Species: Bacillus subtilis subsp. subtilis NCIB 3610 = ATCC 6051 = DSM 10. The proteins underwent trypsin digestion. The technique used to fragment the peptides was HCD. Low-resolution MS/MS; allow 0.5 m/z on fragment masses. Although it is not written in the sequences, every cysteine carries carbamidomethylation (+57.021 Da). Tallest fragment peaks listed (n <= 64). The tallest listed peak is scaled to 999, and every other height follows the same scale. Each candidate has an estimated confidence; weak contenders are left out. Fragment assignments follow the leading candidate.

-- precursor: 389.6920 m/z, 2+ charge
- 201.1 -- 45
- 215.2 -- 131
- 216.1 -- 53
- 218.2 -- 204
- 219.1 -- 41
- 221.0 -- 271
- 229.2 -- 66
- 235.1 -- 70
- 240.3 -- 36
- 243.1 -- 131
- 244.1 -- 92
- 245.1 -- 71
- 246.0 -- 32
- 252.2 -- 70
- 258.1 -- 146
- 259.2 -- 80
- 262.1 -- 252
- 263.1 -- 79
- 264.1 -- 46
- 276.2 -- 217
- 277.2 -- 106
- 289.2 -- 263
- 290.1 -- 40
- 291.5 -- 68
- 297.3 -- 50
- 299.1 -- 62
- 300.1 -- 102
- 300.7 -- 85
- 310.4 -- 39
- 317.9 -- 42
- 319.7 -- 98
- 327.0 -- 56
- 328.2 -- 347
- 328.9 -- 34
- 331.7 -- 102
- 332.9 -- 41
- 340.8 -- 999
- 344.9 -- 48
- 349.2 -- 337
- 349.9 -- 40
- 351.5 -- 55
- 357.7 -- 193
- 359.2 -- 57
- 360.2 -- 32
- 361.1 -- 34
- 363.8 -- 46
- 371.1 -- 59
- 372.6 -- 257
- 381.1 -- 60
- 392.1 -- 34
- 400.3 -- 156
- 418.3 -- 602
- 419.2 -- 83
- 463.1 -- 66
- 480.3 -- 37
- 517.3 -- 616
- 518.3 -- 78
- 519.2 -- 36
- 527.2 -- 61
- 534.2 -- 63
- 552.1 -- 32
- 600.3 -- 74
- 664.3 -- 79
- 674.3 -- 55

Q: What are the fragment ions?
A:
218.2,y2
289.2,y3
418.3,y4
517.3,y5
664.3,y6
262.1,b2
361.1,b3
400.3,y4-18
419.2,y4 13C
518.3,y5 13C

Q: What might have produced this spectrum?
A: NM[Oxidation]VEAAK
Probability correct: 98%

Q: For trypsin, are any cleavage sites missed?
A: There are none.

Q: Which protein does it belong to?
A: 5-methyltetrahydropteroyltriglutamate--homocysteine methyltransferase (metE, P80877), residues 746 to 752.

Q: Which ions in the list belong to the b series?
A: b2 and b3.